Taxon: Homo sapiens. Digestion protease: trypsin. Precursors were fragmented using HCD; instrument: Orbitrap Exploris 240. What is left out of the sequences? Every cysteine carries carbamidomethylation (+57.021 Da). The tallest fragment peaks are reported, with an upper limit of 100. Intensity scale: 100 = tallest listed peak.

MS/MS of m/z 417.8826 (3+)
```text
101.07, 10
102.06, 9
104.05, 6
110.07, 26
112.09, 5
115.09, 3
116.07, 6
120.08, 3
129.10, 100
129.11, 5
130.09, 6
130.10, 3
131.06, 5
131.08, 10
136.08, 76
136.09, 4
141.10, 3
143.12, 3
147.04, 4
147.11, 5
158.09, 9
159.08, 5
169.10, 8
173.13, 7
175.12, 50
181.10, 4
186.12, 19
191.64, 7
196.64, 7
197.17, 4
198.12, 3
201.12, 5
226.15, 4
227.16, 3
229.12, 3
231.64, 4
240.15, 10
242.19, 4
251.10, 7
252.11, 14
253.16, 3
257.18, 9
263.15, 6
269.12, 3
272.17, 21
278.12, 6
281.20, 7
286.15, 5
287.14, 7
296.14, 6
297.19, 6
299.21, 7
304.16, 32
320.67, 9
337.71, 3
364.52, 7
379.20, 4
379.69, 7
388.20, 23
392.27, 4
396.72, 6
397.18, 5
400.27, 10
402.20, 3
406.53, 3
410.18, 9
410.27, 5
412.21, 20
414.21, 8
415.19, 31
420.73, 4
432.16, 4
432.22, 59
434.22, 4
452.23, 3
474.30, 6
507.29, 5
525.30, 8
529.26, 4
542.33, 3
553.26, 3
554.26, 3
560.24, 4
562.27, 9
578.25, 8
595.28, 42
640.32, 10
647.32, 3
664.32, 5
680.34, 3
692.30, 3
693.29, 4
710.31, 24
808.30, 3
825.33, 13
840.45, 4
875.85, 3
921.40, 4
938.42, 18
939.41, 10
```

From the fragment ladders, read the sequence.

Neutral mass 1250.626 Da (precursor m/z 417.8826, 3+).

y-ion series, C-terminus onward, starting at 19.018 (water plus a proton):
y1 175.12: +156.10 = R
y2 304.16: +129.04 = E
y3 432.22: +128.06 = Q
y4 595.28: +163.06 = Y
y5 710.31: +115.03 = D
y6 825.33: +115.02 = D
y7 938.42: +113.09 = L/I
Beyond the last y ion, up to the whole peptide (MH+): 313.21 = a stretch that the mass alone does not identify

b ions, from the N-terminus, starting at a proton (1.007):
b2 186.12: +185.11 = a mass that would fit G + K
b ion 542.33: +356.21 = a stretch that the mass alone does not identify

Across the two ladders, b 186.12 to the complement of y 938.42: 128.10 = K

Reading, N- to C-terminus: [185.11]KLDDYQER (unresolved stretches are given as masses). Any L could be I.

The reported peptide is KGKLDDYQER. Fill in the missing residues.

Gap 185.11 -> KG (185.116)
Peptide mass: 1250.626 Da (calculated).

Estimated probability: 0.99
Peak identities:
- immonium Q, 101.07
- immonium E, 102.06
- immonium R-NH3, 112.09
- immonium R, 129.11
- immonium Y, 136.08
- y1-NH3, 158.09
- b2-NH3, 169.10
- y1, 175.12
- b2, 186.12
- int(LD-CO), 201.12
- int(LD), 229.12
- int(KL), 242.19
- b5-NH3^2, 263.15
- y2-H2O, 286.15
- y2-NH3, 287.14
- b3-NH3, 297.19
- int(GKL), 299.21
- y2, 304.16
- b6-NH3^2, 320.67
- b7-NH3^2, 402.20
- b4-NH3, 410.27
- parent-NH3^3, 412.21
- y3-H2O, 414.21
- y3-NH3, 415.19
- y3, 432.22
- b5-NH3, 525.30
- b5, 542.33
- y9-H2O^2, 553.26
- y9^2, 562.27
- y4-NH3, 578.25
- y4, 595.28
- b6-NH3, 640.32
- y5-H2O, 692.30
- y5-NH3, 693.29
- y5, 710.31
- y6-NH3, 808.30
- y6, 825.33
- y7-NH3, 921.40
- y7, 938.42